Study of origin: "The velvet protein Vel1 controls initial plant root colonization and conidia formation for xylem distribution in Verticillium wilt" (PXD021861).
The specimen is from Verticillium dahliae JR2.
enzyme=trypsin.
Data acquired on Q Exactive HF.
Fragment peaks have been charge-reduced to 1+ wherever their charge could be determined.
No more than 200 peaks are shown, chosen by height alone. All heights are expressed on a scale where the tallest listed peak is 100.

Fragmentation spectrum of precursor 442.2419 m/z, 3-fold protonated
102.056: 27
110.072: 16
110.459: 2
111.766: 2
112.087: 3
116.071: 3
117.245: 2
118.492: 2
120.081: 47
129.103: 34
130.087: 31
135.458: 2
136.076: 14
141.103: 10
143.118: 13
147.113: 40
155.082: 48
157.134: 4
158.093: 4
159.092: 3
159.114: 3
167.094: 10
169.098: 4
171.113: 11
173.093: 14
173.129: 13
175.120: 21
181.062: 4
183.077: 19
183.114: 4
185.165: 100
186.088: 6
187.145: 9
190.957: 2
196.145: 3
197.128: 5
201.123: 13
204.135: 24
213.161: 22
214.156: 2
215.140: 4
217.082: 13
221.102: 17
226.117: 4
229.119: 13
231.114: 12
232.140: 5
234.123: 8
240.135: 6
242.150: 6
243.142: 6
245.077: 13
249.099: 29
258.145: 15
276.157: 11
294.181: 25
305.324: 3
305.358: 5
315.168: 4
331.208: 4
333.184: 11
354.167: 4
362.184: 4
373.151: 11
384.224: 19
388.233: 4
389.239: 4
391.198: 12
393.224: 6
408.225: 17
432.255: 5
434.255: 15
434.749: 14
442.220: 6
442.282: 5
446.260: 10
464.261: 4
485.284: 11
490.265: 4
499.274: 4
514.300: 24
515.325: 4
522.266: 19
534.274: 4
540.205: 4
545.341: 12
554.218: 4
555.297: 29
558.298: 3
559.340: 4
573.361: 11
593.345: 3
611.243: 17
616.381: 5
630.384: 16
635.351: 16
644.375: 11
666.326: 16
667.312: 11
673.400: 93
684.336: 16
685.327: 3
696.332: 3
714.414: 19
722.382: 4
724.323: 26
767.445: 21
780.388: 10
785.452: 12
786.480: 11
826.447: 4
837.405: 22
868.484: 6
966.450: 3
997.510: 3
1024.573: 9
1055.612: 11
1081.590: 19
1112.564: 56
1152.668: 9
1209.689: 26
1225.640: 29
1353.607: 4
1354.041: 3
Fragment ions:
* 147.113 = y1 +K
* 276.157 = y2 +E
* 389.239 = y3 +L
* 573.361 = y5 +AL
* 767.445 = y6 +H[Carbamidomethyl]
* 384.224 = y6²⁺
* 868.484 = y7 +T
* 434.749 = y7²⁺
* 499.274 = y8²⁺ +E
* 333.184 = y8³⁺
* 1112.564 = y9 +D
* 1225.640 = y10 +L
* 213.161 = b2 +VL
* 129.103 = y1-H2O
* 130.087 = y1-NH3
* 258.145 = y2-H2O
* 490.265 = y8-H2O²⁺
* 185.165 = a2
* 540.205 = int DETH[Carbamidomethyl]
* 102.056 = immonium E
* 110.072 = immonium H
ID: VLDETH[Carbamidomethyl]ALLEK
Assignment confidence: 60%